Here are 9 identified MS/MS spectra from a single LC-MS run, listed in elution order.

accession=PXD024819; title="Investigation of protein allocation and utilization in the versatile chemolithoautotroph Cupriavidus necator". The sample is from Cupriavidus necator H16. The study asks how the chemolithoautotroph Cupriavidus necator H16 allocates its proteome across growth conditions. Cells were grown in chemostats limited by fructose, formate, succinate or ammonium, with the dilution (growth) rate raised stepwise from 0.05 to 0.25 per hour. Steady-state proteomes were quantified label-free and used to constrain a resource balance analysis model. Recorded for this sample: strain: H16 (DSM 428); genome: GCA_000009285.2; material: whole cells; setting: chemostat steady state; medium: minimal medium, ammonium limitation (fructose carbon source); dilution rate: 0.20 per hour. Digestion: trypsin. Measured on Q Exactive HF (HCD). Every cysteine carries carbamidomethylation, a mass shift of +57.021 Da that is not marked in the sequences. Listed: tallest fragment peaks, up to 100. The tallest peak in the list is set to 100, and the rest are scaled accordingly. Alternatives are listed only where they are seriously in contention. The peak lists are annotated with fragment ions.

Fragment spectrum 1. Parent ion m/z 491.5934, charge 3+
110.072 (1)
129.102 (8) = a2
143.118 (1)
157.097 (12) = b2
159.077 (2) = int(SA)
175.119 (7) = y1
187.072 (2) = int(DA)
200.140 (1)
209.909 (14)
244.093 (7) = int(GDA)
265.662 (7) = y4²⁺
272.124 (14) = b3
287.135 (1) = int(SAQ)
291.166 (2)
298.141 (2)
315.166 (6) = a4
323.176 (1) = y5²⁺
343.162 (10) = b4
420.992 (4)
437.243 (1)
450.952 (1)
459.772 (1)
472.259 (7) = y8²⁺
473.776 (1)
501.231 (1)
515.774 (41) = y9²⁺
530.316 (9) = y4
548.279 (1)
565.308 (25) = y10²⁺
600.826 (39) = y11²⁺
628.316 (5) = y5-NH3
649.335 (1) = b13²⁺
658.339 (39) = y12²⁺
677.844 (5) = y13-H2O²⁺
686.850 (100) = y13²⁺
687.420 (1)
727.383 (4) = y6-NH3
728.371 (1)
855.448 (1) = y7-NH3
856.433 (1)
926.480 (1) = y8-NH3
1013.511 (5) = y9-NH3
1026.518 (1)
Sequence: VGDAVSAQVDAQRR selected as M+1 (confidence 0.99)
Monoisotopic mass: 1470.7539 Da
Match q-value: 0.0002
From protein: Alanine--tRNA ligase (alaS, Q0K823)

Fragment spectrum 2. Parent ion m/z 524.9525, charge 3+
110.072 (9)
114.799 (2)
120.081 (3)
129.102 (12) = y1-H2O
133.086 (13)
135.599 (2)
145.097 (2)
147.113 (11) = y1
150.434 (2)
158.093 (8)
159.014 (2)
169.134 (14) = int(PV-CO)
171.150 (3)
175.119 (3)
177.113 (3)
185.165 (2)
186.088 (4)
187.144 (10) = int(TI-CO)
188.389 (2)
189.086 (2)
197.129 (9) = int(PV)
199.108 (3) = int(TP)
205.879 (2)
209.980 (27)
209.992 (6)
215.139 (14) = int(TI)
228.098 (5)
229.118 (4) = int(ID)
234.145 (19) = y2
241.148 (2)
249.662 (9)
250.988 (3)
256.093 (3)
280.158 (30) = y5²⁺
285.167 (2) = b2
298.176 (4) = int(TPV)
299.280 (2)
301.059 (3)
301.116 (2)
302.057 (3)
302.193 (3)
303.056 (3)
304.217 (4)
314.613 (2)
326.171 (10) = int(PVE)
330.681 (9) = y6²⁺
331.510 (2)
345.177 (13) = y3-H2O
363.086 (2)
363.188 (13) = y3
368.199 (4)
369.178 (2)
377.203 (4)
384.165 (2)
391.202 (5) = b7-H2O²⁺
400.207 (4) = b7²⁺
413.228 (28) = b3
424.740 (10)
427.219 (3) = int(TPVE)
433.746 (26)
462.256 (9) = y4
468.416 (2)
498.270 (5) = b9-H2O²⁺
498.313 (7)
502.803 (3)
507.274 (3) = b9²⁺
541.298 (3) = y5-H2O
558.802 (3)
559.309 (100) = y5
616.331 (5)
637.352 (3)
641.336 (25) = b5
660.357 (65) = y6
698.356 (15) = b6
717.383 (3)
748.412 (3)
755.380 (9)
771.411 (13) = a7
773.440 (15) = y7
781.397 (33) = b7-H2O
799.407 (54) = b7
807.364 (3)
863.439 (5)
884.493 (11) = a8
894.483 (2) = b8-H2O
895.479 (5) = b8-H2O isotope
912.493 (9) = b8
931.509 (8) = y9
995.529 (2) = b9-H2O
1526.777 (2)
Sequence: RQQIDGTITPVESK selected as M+1 (confidence 0.99)
Monoisotopic mass: 1570.8315 Da
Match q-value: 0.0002
From protein: Surface antigen domain-containing protein (H16_B1227, Q0K1V7)

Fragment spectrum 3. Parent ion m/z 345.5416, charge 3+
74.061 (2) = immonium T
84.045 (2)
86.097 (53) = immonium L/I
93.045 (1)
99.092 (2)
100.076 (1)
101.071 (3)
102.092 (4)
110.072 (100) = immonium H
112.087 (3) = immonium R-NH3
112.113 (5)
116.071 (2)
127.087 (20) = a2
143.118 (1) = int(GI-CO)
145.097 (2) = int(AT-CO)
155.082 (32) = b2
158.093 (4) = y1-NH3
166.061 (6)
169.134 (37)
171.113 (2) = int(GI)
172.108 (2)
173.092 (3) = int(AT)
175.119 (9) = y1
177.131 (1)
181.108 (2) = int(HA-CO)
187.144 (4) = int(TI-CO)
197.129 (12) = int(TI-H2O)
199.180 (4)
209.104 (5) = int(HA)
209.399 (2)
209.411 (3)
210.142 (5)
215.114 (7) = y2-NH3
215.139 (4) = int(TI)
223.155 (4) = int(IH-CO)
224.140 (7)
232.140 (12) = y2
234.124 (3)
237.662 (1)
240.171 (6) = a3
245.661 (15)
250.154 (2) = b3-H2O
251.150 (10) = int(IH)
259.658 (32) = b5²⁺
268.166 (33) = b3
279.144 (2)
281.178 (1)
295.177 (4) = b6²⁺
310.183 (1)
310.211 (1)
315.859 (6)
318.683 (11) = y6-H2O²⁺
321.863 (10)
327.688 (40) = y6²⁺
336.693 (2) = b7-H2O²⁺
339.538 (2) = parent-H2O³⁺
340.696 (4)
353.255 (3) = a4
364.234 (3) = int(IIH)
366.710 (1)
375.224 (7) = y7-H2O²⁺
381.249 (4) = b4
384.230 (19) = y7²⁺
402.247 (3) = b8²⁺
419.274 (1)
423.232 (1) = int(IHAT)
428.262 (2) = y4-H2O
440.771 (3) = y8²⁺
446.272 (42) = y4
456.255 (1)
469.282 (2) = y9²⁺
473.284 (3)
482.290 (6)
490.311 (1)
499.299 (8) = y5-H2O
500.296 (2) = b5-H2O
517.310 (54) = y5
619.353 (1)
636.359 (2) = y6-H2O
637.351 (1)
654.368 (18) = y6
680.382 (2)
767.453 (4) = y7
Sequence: [+26.0157]-AGIIHATIGR (confidence 0.85); alternatively other (confidence 0.15)
Monoisotopic mass: 1033.6033 Da
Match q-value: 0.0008
From protein: Large ribosomal subunit protein uL1 (rplA, Q0K603)

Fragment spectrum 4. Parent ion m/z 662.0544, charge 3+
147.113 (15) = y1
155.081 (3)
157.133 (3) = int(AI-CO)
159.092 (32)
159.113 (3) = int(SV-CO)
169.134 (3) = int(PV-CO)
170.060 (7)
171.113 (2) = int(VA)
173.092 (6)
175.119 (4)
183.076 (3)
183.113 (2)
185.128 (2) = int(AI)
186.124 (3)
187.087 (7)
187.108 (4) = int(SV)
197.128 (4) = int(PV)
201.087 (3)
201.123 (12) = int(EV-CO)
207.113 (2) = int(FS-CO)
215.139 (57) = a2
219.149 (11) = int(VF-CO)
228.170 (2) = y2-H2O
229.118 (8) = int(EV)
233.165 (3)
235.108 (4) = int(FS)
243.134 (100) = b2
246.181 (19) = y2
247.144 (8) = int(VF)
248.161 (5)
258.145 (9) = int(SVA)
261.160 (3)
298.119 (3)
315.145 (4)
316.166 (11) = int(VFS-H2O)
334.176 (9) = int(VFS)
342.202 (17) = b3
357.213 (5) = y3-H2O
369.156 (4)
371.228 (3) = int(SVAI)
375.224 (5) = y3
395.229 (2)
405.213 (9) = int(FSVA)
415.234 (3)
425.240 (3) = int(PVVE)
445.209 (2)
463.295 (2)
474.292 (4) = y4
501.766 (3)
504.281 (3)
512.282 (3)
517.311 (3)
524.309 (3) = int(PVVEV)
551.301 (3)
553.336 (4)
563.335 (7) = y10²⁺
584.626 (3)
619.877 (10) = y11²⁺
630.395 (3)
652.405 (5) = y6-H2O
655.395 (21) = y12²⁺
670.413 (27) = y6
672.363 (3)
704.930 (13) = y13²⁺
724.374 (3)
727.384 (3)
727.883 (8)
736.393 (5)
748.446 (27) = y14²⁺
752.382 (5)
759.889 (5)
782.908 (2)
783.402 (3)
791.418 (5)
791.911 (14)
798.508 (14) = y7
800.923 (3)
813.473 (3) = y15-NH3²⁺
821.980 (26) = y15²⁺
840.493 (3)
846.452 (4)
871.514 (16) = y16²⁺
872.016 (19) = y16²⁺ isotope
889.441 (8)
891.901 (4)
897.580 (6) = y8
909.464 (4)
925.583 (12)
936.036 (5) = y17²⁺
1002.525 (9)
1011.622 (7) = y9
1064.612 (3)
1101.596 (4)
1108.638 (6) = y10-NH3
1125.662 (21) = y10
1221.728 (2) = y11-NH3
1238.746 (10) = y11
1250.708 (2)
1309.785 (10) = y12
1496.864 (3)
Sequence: IEVFSVAINNVKPVVEVK (confidence 0.99)
Monoisotopic mass: 1983.1405 Da
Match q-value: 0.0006
From protein: Small ribosomal subunit protein uS7 (rpsG, Q0K610)

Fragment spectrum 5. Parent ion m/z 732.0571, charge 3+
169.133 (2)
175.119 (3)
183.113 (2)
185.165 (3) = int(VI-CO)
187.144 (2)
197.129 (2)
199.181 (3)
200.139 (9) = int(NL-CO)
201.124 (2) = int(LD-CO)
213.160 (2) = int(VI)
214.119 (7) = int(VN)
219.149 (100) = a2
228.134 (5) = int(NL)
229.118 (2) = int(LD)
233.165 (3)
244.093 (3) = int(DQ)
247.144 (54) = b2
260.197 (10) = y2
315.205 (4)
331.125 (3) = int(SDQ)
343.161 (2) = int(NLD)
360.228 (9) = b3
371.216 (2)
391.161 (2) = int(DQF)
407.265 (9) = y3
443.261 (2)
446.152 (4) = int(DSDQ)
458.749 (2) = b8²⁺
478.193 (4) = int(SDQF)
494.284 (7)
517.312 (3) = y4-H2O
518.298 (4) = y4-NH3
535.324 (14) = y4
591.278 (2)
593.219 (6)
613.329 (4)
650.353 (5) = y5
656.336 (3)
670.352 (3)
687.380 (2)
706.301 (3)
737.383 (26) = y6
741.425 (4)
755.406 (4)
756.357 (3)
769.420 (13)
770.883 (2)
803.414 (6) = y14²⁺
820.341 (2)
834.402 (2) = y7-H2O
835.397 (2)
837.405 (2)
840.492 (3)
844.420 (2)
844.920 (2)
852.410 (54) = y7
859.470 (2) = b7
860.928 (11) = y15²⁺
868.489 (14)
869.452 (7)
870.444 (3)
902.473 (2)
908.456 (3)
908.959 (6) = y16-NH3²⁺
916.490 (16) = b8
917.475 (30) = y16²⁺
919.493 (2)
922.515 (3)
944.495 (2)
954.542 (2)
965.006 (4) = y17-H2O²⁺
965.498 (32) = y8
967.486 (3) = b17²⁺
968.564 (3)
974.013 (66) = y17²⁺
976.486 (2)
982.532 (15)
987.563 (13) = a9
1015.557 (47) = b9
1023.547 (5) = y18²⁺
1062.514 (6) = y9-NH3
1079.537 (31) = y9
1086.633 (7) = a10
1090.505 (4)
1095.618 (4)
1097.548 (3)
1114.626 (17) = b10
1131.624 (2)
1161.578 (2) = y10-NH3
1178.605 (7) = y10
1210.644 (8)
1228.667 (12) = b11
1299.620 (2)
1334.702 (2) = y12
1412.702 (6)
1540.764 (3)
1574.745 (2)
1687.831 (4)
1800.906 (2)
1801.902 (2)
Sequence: FVILDRDGVVNLDSDQFIK selected as M+1 (confidence 0.99)
Monoisotopic mass: 2192.1477 Da
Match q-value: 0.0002
From protein: D,D-heptose 1,7-bisphosphate phosphatase (gmhB, Q0KEA1)

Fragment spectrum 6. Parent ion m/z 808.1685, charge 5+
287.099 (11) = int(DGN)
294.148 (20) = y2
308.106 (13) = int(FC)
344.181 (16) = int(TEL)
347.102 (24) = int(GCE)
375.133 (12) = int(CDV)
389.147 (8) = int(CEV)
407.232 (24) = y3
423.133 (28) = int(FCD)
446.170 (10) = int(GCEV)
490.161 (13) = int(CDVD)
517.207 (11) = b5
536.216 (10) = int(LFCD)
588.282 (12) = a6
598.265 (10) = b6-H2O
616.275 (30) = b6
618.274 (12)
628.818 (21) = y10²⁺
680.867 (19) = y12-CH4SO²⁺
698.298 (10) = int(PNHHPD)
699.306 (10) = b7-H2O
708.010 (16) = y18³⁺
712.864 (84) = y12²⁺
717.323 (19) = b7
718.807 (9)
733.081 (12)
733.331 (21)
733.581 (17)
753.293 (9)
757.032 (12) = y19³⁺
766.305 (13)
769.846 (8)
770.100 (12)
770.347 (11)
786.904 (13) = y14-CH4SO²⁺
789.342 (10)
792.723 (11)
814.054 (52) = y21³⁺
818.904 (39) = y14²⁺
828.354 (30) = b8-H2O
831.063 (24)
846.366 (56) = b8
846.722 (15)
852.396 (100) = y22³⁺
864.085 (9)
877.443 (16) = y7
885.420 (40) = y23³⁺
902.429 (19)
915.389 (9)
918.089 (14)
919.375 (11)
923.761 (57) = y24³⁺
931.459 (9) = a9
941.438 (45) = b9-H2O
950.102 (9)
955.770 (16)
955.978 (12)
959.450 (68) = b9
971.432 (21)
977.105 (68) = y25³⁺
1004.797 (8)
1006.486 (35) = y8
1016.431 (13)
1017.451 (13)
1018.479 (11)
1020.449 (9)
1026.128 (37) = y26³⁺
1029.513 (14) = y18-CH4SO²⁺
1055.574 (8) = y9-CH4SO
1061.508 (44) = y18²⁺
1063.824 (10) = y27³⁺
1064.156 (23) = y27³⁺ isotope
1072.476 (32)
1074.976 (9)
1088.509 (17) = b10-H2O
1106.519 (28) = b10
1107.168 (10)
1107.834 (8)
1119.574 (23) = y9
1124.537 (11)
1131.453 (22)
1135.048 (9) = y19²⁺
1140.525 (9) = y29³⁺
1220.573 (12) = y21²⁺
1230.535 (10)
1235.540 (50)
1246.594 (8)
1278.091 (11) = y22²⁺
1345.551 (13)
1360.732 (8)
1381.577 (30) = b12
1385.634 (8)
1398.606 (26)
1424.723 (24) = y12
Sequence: GLGCEVTELFCDVDGNFPNHHPDPAHIENLQDLM[+15.9949]K selected as M+2 (confidence 0.99)
Monoisotopic mass: 4033.8033 Da
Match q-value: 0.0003
From protein: Phosphomannomutase (manB2, Q0K7R0)

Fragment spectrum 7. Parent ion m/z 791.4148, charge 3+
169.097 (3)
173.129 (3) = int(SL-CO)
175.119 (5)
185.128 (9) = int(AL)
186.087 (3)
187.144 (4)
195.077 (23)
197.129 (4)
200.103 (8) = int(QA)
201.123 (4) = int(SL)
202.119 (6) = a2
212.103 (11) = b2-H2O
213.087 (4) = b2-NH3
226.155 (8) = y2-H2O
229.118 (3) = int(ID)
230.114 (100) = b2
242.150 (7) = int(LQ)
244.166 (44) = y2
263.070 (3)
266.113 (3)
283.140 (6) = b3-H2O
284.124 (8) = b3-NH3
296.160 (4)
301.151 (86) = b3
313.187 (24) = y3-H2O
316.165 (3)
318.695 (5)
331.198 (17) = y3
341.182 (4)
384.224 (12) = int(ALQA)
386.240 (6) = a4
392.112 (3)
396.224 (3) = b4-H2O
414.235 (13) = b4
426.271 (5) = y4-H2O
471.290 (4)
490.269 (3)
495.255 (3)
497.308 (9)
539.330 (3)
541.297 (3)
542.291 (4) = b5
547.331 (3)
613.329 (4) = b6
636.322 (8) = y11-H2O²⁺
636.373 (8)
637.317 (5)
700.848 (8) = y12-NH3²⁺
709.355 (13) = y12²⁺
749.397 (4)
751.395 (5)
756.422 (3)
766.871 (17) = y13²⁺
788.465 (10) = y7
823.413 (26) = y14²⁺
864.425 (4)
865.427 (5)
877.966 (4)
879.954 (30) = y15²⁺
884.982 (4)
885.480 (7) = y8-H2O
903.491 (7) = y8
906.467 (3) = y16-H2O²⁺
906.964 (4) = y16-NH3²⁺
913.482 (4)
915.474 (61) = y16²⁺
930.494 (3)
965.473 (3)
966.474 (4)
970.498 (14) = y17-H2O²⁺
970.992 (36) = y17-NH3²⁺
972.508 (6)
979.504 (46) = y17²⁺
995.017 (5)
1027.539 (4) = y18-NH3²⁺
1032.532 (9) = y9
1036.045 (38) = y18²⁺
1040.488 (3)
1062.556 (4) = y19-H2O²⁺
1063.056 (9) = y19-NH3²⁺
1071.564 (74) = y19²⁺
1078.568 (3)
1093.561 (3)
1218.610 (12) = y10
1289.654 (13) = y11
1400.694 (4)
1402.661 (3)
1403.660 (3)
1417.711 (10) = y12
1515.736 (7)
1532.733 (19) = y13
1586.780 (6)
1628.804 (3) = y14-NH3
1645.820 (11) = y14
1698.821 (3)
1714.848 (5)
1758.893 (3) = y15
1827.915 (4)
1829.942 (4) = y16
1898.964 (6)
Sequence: TQALQALIDQAWEDRTSLSPK selected as M+1 (confidence 0.99)
Monoisotopic mass: 2370.2179 Da
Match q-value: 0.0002
From protein: 2,3,4,5-tetrahydropyridine-2,6-dicarboxylate N-succinyltransferase (dapD, Q0KA05)

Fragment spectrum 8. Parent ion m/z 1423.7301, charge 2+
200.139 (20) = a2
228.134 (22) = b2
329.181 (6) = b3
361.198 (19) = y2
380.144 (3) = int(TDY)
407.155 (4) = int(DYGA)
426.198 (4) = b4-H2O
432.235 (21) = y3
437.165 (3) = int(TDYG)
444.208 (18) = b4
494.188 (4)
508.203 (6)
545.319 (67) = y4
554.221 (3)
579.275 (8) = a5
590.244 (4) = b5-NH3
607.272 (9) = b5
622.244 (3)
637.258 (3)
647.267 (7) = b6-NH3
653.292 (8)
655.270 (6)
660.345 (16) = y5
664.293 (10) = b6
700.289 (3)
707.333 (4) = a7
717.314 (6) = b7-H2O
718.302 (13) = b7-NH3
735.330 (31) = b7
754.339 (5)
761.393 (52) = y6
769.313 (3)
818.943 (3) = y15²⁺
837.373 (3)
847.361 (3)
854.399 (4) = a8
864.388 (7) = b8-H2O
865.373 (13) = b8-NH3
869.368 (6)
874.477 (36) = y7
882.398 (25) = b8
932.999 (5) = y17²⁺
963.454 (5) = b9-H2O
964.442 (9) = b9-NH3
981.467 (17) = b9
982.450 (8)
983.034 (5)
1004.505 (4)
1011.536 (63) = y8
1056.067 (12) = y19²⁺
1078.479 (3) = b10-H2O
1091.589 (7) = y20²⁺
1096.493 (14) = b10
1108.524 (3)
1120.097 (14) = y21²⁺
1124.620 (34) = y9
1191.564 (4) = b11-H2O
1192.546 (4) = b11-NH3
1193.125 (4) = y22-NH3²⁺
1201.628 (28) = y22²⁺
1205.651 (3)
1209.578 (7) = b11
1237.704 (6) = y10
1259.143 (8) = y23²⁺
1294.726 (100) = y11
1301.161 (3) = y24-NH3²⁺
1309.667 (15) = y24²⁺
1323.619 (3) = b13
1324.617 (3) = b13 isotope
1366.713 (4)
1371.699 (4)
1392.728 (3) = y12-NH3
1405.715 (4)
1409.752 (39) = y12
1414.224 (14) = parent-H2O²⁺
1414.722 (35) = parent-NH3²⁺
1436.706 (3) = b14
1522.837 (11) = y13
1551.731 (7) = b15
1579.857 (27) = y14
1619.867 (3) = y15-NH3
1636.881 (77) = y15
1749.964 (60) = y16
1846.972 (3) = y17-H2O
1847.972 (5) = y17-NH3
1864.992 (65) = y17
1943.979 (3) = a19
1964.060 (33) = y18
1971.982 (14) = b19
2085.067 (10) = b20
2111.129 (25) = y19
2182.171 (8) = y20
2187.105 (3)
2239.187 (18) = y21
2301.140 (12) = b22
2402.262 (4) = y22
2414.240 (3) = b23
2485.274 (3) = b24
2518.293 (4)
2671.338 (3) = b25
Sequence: NITDYGAFVDLGGIDGLLHITDLAWR selected as M+1 (confidence 0.99)
Monoisotopic mass: 2844.4446 Da
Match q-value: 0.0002
From protein: 30S ribosomal protein S1 (rpsA, Q0KDH6)

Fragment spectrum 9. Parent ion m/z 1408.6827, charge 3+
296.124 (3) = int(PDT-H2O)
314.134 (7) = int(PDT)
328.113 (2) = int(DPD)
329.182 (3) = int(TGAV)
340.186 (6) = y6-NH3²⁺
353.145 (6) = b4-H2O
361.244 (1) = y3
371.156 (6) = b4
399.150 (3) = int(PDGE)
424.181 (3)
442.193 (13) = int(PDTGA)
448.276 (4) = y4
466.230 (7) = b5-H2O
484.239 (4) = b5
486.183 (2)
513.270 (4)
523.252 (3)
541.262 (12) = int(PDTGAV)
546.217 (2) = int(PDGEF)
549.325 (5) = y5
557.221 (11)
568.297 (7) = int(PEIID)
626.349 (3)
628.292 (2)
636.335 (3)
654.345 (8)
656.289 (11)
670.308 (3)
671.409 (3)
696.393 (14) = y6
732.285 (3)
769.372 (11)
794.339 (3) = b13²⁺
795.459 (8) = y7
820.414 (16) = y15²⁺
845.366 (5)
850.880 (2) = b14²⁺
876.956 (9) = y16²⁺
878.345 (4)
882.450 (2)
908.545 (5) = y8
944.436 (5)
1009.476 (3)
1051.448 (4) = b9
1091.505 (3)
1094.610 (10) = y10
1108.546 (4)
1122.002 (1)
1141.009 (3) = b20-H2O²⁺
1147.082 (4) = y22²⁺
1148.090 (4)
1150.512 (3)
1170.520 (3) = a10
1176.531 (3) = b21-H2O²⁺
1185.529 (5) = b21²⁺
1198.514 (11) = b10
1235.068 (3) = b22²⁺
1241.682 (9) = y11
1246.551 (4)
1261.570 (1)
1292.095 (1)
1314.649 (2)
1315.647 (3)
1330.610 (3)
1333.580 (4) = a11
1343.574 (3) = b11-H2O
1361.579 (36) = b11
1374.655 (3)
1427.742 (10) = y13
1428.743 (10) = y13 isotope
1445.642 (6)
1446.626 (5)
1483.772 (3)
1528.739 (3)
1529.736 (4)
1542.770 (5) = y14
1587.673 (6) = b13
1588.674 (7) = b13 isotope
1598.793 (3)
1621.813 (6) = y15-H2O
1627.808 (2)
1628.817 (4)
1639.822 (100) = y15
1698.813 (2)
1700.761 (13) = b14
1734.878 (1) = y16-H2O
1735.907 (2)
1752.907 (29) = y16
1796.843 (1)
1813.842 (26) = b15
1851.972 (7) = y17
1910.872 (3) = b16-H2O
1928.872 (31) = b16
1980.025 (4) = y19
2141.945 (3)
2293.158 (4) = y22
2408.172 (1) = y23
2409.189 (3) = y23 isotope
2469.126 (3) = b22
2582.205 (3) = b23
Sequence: DGPTIWEDHFYPEIIDPDTGAVLPDGEFGELVFTSLTK selected as M+3 (confidence 0.99)
Monoisotopic mass: 4220.0154 Da
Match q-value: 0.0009
From protein: Phenylacetate-coenzyme A ligase (paaL1, Q0K6I9)